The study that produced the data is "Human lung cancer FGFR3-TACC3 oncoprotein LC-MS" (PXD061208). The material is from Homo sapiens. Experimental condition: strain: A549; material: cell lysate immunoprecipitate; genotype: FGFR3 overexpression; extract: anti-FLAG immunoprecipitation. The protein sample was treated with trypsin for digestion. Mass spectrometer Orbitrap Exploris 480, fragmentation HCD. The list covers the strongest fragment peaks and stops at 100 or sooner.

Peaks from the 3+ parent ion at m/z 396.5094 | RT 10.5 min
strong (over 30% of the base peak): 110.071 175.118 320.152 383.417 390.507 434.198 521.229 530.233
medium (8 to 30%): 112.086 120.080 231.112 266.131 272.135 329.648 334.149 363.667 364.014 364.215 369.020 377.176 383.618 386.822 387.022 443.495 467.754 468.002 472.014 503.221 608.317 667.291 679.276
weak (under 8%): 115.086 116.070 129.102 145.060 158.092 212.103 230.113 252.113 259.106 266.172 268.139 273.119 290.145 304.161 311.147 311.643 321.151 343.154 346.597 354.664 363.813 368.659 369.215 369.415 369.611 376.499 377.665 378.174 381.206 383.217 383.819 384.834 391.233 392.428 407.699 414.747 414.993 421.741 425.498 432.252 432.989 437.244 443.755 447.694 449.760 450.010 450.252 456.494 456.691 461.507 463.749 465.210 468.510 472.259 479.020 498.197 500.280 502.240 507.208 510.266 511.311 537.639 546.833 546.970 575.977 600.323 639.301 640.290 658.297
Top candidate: [-18.0106]-EFDRHSGSDR, 0.75
Precursor neutral mass: 1186.506 Da
Peak labels:
175.118 → y1
290.145 → y2
377.176 → y3
434.198 → y4
521.229 → y5
329.648 → y6++
407.699 → y7++
465.210 → y8++
259.106 → b2
530.233 → b4
667.291 → b5
334.149 → b5++
377.665 → b6++
507.208 → b9++
158.092 → y1-NH3
272.135 → y2-H2O
273.119 → y2-NH3
503.221 → y5-H2O
252.113 → y5-H2O++
368.659 → b6-H2O++
498.197 → b9-H2O++
231.112 → a2
502.240 → a4
639.301 → a5
390.507 → precursor-H2O+++
145.060 → int SG
110.071 → H immonium
112.086 → R-NH3 immonium
120.080 → F immonium